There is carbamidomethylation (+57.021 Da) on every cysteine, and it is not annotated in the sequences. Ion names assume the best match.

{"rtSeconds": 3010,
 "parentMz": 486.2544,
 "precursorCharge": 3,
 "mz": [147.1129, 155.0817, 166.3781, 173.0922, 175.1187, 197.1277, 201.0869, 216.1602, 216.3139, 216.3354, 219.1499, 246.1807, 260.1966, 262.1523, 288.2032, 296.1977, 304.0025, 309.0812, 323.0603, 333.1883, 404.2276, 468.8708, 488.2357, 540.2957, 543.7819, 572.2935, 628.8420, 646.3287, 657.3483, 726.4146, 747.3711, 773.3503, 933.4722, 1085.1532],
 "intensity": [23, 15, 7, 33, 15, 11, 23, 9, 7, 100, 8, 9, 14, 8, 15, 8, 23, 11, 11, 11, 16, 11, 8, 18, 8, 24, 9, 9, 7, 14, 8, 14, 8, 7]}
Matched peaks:
ion	m/z
y1+ +K	147.1129
y2+ +L	260.1966
y6+	726.4146
y9++ +M[Oxidation]NV	543.7819
y10++ +G	572.2935
y11++ +I	628.8420
b2+ +AE	201.0869
y10-CH4SO++	540.2957
a2+	173.0922
Peptide call: AEIGM[Oxidation]NVHLDTLK 0.99
Theoretical neutral mass: 1455.7392 Da
Mass error: +1.5 ppm
Share of listed intensity explained: 32%
Cleavages seen: 6 of 12
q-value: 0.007
Source protein: Cyclic nucleotide-gated channel subunit alpha 1a (cnga1a, B8JHY6)
Location: 437-449
Organism: Danio rerio
Precursor neutral mass: 1455.741 Da

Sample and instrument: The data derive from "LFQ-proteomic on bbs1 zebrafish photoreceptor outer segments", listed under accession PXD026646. The sample is from Danio rerio. The sample: material: photoreceptor outer segments (retina); genotype: wild type sibling; time: adult, 5 months; extract: sucrose gradient enriched outer segments. The peptides result from digestion with trypsin. Run on Q Exactive HF, fragmented with HCD.